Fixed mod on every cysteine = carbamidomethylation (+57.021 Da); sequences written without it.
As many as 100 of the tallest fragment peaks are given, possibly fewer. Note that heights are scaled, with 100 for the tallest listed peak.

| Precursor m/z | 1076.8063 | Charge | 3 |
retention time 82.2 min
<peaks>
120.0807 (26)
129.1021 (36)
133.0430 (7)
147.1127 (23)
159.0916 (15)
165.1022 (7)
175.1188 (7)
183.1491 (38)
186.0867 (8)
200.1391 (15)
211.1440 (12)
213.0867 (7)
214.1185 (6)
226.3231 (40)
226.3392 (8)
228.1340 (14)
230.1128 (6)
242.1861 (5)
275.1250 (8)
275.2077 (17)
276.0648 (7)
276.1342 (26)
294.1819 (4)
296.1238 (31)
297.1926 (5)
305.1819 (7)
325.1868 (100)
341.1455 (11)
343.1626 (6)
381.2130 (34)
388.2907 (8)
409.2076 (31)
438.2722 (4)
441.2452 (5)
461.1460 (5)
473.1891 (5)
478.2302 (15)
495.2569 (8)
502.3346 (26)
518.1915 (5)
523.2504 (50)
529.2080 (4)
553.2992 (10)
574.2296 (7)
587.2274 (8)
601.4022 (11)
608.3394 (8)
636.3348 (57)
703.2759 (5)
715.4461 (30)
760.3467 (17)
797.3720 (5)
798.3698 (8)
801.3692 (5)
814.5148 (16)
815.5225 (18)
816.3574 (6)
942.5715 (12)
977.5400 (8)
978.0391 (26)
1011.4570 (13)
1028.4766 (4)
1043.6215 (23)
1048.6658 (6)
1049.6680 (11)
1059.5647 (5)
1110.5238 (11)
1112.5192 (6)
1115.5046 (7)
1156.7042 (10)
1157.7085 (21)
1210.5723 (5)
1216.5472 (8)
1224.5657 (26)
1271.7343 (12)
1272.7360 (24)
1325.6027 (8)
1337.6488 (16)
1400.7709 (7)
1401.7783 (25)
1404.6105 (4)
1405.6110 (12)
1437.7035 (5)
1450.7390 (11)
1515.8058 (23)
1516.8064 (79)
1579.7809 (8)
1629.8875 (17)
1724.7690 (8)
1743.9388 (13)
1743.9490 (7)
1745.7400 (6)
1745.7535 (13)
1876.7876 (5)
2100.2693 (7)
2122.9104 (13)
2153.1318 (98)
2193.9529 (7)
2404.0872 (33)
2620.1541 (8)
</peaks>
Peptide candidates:
#1 FGSWMTDPLAPEGDNRVWYMDGYHNNR	high
Molecular formula: C143H198N40O43S2; Backbone bonds with an ion: 7 of 26; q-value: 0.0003; Taxon: Rattus norvegicus; Neutral mass: 3227.397 Da; Residues whose order the peaks leave open: F1-M5, T6-D7, P8-L9, P11-D14, N15-D21, G22-N26
Peak assignments:
175.1188 → y1 +R
760.3467 → y6
1724.7690 → y13
2122.9104 → y17
2193.9529 → y18 +A
2404.0872 → y20 +PL
2620.1541 → y22 +TD
1404.6105 → b24-H2O++
120.0807 → immonium F
159.0916 → immonium W
Further peaks fit a co-eluting peptide: GQCDLELINVCNENSLFK/2 at m/z 1077.01, with y1 147.1127, b2 186.0867, y2 294.1819, b4 461.1460, b5 574.2296, y5 608.3394, b6 703.2759, b7 816.3574, y8 1011.4570, y9 1110.5238, y10 1224.5657, y11 1337.6488, y12 1450.7390, y13 1579.7809

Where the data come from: The biological material was derived from Rattus norvegicus. The sample: strain: Brown Norway; material: visual cortex; treatment: orchiectomy. Proteins were digested with trypsin. Instrument for these spectra: Orbitrap Exploris 480.